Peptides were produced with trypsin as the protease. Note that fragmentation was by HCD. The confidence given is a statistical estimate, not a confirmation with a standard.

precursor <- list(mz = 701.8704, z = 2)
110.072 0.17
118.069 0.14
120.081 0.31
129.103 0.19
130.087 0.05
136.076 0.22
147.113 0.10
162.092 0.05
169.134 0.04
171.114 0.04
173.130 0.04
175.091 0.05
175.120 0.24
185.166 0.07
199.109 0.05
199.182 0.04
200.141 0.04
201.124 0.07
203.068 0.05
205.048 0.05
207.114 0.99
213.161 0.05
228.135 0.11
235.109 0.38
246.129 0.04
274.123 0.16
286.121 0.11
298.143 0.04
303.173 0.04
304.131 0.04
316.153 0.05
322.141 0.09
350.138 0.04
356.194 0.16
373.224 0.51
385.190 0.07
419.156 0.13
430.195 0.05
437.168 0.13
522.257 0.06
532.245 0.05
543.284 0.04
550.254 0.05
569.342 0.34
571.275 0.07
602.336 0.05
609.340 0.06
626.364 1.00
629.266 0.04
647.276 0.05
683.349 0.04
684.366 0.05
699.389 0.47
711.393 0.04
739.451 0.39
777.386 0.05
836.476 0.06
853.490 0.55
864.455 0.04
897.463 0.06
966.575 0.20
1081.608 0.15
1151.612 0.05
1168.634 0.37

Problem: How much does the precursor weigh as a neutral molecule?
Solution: 1401.726 Da. Working: subtract the proton mass 1.00728 from the m/z, then multiply by 2.

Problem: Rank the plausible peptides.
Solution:
- SFSDLNLGPVPTR - 0.99

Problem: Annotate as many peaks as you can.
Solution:
175.120 y1
373.224 y3
569.342 y5
626.364 y6
739.451 y7
853.490 y8
966.575 y9
1081.608 y10
1168.634 y11
235.109 b2
322.141 b3
437.168 b4
550.254 b5
777.386 b7
356.194 y3-NH3
609.340 y6-NH3
836.476 y8-NH3
1151.612 y11-NH3
304.131 b3-H2O
419.156 b4-H2O
532.245 b5-H2O
647.276 b6-NH3
207.114 a2
522.257 a5
171.114 internal LG
199.109 internal PT
200.141 internal LN-CO
203.068 internal SD
228.135 internal LN
298.143 internal SDL-H2O
316.153 internal SDL
350.138 internal FSD
430.195 internal SDLN
120.081 immonium F

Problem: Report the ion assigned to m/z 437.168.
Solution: m/z 437.168 = b4; the first 4 residues (SFSD), charge 1+.